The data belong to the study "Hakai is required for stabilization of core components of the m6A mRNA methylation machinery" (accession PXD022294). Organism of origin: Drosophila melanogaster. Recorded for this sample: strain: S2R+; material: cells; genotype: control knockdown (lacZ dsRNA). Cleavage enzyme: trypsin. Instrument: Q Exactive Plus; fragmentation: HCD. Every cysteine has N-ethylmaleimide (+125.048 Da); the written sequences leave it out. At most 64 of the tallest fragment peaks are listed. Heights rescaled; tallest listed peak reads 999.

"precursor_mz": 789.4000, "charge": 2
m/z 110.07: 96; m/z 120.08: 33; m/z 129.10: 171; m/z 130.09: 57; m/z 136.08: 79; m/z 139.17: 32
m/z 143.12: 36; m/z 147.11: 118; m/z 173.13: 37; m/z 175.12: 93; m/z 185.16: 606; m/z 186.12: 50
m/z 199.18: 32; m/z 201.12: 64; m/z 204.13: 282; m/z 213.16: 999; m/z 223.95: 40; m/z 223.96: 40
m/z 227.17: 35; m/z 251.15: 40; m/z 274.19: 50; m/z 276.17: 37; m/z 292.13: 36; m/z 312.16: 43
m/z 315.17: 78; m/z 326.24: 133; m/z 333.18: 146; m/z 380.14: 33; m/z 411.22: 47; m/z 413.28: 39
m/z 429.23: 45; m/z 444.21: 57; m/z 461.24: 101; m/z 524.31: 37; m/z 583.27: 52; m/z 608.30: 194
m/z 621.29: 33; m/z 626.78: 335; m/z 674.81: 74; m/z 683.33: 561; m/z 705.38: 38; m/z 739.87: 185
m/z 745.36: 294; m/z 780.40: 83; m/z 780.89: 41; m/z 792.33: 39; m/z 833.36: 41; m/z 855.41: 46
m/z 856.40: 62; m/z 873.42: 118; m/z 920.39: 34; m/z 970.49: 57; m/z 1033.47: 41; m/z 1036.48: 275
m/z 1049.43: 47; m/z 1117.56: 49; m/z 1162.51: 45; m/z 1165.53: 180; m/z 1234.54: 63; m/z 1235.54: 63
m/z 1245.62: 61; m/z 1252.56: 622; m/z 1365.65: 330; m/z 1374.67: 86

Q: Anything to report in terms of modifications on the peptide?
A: No, none to report.

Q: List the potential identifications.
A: VLISEYQHFQEGK
Posterior probability: 99%

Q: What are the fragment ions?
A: 213.16 is b2; 1252.56 is y10; 185.16 is a2; 683.33 is y11²⁺; 626.78 is y10²⁺; 1365.65 is y11; 745.36 is y6; 204.13 is y2; 1036.48 is y8; 608.30 is y5; 739.87 is y12²⁺; 1165.53 is y9; 129.10 is y1-H2O; 333.18 is y3; 326.24 is b3; 147.11 is y1; 873.42 is y7; 461.24 is y4; 110.07 is Imm-H; 1374.67 is b11; 136.08 is Imm-Y; 315.17 is y3-H2O; 674.81 is y11-NH3²⁺; 201.12 is int(IS); 1235.54 is y10-NH3; 1234.54 is y10-H2O; 856.40 is y7-NH3; 1245.62 is b10; 130.09 is y1-NH3; 444.21 is y4-NH3; 970.49 is b8; 583.27 is y9²⁺; 186.12 is y2-H2O; 1117.56 is b9; 855.41 is y7-H2O; 780.89 is parent-NH3²⁺; 413.28 is b4; 705.38 is b6; 173.13 is int(IS-CO); 524.31 is b5-H2O; 292.13 is int(YQ); 227.17 is int(LI); 120.08 is Imm-F; 380.14 is int(SEY); 199.18 is int(LI-CO)